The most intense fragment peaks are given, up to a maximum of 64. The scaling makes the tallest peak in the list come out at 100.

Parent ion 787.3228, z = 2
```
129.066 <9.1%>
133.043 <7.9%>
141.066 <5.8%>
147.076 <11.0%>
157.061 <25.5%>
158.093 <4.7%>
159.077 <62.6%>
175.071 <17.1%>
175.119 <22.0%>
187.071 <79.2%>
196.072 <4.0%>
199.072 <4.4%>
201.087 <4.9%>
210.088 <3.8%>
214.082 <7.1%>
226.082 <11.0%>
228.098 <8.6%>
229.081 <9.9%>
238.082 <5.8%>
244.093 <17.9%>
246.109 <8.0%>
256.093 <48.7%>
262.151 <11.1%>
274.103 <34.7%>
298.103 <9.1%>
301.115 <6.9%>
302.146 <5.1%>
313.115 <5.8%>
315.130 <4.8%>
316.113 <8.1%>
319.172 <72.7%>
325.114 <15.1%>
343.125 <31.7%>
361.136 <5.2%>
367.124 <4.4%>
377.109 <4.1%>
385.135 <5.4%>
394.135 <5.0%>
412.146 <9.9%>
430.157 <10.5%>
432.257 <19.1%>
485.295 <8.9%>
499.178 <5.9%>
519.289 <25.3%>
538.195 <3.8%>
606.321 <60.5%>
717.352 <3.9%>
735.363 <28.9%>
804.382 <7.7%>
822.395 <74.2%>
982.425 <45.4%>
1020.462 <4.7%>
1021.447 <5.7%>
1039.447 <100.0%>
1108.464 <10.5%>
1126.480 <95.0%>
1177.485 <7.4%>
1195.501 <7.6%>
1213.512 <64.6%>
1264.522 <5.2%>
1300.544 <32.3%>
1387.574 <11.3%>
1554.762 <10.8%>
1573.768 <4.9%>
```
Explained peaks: 175.119 is y1 +R, 262.151 is y2 +S, 319.172 is y3 +G, 432.257 is y4 +I, 519.289 is y5 +S, 606.321 is y6 +S, 735.363 is y7 +E, 822.395 is y8 +S, 982.425 is y9 +C(cam), 1039.447 is y10 +G, 1126.480 is y11 +S, 1213.512 is y12 +S, 1300.544 is y13 +S, 1387.574 is y14 +S, 187.071 is b2 +DA, 274.103 is b3 +S, 361.136 is b4 +S, 158.093 is y1-NH3, 302.146 is y3-NH3, 717.352 is y7-H2O, 804.382 is y8-H2O, 1108.464 is y11-H2O, 1195.501 is y12-H2O, 256.093 is b3-H2O, 343.125 is b4-H2O, 430.157 is b5-H2O, 159.077 is a2, 246.109 is a3, 147.076 is internal-SS-CO, 157.061 is internal-SS-H2O, 175.071 is internal-SS, 133.043 is immonium C(cam)
ID: DASSSSGC(cam)SESSIGSR
P(correct): 0.99
Modifications: carbamidomethylation on C8; Theoretical neutral mass: 1572.6322 Da; Mass error: -0.7 ppm; Cleavages seen: 14 of 15; Protein match: Mannosyl-oligosaccharide glucosidase (LOC118278608, A0A9R0E5N3); Location: 17-32; Protein's organism: Spodoptera frugiperda; Measured neutral mass: 1572.631 Da

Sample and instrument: Organisms in this study: Spodoptera frugiperda and Trichoplusia ni. The sample: strain: Sf21; material: cells; extract: tryptic peptides, high pH reversed-phase prefractionated; method: MaxQuant Andromeda peak list, HCD FTMS. The sample was digested using trypsin. The software merged each recognised isotope cluster into one peak at charge 1.